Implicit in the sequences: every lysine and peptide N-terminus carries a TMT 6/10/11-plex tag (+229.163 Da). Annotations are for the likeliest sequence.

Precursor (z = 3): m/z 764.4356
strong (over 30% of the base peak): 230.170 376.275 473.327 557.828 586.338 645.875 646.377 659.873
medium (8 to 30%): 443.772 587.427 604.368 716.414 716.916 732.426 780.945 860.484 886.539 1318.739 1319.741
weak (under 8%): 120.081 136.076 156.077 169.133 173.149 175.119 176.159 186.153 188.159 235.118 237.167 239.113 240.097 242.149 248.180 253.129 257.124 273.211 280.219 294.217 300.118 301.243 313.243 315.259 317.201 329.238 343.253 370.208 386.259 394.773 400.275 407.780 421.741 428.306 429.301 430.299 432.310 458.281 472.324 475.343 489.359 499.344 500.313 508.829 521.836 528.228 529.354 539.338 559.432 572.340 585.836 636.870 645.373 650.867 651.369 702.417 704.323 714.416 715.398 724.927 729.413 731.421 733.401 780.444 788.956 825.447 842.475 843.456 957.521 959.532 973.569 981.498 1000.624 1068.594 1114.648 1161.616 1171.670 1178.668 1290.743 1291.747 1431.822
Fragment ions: 376.275 y1+, 473.327 y2+, 237.167 y2++, 604.368 y3+, 732.426 y4+, 860.484 y5+, 973.569 y6+, 587.427 b1+, 294.217 b1++, 386.259 b3++, 886.539 b4+, 443.772 b4++, 500.313 b5++, 1114.648 b6+, 557.828 b6++, 1171.670 b7+, 586.338 b7++, 1318.739 b8+, 659.873 b8++, 1431.822 b9+, 716.414 b9++, 780.444 b10++, 714.416 y4-H2O+, 715.398 y4-NH3+, 843.456 y5-NH3+, 650.867 b8-H2O++, 559.432 a1+, 1290.743 a8+, 242.149 int. IQ, 257.124 int. QQ, 300.118 int. PSD, 370.208 int. IQQ, 528.228 int. PSDLD, 120.081 imm F, 230.170 tag ion, 651.369 b8-H2O++ isotope, 716.916 b9++ isotope, 780.945 b10++ isotope, 1291.747 a8+ isotope, 1319.741 b8+ isotope
Peptide matches:
  KPSDLDGFIQQMPK: very high, 99%
Elemental formula: C95[13C]12H174N21[15N]3O28S; Calculated mass: 2290.2964 Da; Precursor mass error: -5.0 ppm; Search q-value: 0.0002; Taxon: Drosophila melanogaster; Observed mass: 2290.285 Da; Stretches of unproven order: P2-S3

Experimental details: The specimen is from Drosophila melanogaster. The sample: run type: fraction series; strain: w1118; material: thorax (skeletal muscle), male; mixed conditions: age 1 week and 8 weeks; fraction: 1. The sample was digested using trypsin. Mass spectrometer Orbitrap Fusion, fragmentation HCD.